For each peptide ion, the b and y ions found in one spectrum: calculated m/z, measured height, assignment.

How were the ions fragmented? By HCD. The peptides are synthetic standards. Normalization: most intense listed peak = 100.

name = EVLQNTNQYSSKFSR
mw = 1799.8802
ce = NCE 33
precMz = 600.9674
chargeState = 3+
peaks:
[175.119, 28.2] = y1
[229.118, 51.9] = b2
[262.151, 16.7] = y2
[409.219, 34.9] = y3
[437.725, 9.8] = y7++
[501.754, 8.7] = y8++
[537.314, 11.8] = y4
[558.775, 19.6] = y9++
[584.304, 6.6] = b5
[609.299, 31.7] = y10++
[624.346, 24.6] = y5
[666.321, 100.0] = y11++
[711.378, 46.0] = y6
[730.350, 36.0] = y12++
[786.892, 24.0] = y13++
[874.442, 50.5] = y7
[1002.500, 16.5] = y8
[1116.543, 18.2] = y9
[1217.591, 9.4] = y10
[1331.634, 10.7] = y11
//

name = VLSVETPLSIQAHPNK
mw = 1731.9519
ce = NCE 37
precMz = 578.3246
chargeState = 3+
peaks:
[147.113, 16.1] = y1
[213.160, 68.8] = b2
[248.137, 1.8] = y4++
[261.156, 16.2] = y2
[300.192, 15.8] = b3
[358.208, 90.1] = y3
[447.743, 7.6] = y8++
[495.267, 27.6] = y4
[504.285, 6.6] = y9++
[552.812, 61.0] = y10++
[566.305, 20.9] = y5
[603.336, 16.2] = y11++
[667.857, 2.3] = y12++
[694.363, 33.2] = y6
[807.447, 26.0] = y7
[894.479, 77.4] = y8
[1007.563, 29.4] = y9
[1104.616, 100.0] = y10
[1205.664, 17.1] = y11
[1334.706, 9.6] = y12
//

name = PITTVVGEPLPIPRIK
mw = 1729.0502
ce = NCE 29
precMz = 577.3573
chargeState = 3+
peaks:
[147.113, 0.4] = y1
[211.144, 19.4] = b2
[257.179, 0.7] = y4++
[312.192, 4.7] = b3
[362.247, 25.4] = y6++
[413.239, 3.2] = b4
[418.789, 0.8] = y7++
[467.316, 10.7] = y8++
[512.308, 8.8] = b5
[513.351, 25.7] = y4
[531.837, 0.6] = y9++
[560.348, 2.5] = y10++
[609.882, 6.5] = y11++
[611.376, 12.1] = b6
[626.435, 2.8] = y5
[659.416, 3.2] = y12++
[668.398, 4.4] = b7
[709.940, 4.3] = y13++
[723.488, 100.0] = y6
[760.464, 26.4] = y14++
[797.440, 37.9] = b8
[817.006, 3.2] = y15++
[836.572, 3.7] = y7
[894.493, 2.2] = b9
[933.624, 16.0] = y8
[1007.577, 5.8] = b10
[1062.667, 0.8] = y9
[1119.688, 4.6] = y10
[1218.757, 1.7] = y11
[1317.825, 0.5] = y12
//

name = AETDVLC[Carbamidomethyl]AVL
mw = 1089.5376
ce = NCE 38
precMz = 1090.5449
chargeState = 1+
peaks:
[132.102, 1.0] = y1
[201.087, 100.0] = b2
[231.170, 4.9] = y2
[302.135, 22.7] = b3
[417.162, 67.3] = b4
[516.230, 28.4] = b5
[629.314, 7.0] = b6
[789.345, 1.1] = b7
//

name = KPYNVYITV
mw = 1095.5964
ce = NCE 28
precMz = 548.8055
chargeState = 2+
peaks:
[118.086, 24.7] = y1
[219.134, 87.5] = y2
[226.155, 2.0] = b2
[301.668, 0.6] = b5++
[332.218, 2.4] = y3
[383.200, 6.5] = b6++
[389.218, 2.1] = b3
[439.742, 1.3] = b7++
[490.266, 14.1] = b8++
[503.261, 2.4] = b4
[602.330, 35.2] = b5
[765.393, 63.0] = b6
[878.477, 100.0] = b7
[979.525, 26.0] = b8
//

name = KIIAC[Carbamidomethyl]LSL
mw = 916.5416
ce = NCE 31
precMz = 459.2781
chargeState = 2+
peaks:
[132.102, 83.0] = y1
[213.657, 0.8] = b4++
[219.134, 100.0] = y2
[242.186, 8.3] = b2
[293.673, 12.9] = b5++
[332.218, 7.1] = y3
[355.270, 27.3] = b3
[393.731, 11.5] = b7++
[426.307, 26.2] = b4
[492.249, 2.8] = y4
[563.286, 1.3] = y5
[586.338, 87.9] = b5
[699.422, 51.1] = b6
[786.454, 23.2] = b7
//

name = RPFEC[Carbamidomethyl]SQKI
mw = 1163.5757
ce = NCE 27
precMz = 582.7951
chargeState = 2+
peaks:
[260.197, 23.7] = y2
[517.248, 15.2] = b8++
[530.272, 9.3] = b4
[690.303, 14.9] = b5
[777.335, 18.2] = b6
[905.393, 100.0] = b7
[1008.482, 7.2] = y8
[1033.488, 9.1] = b8
//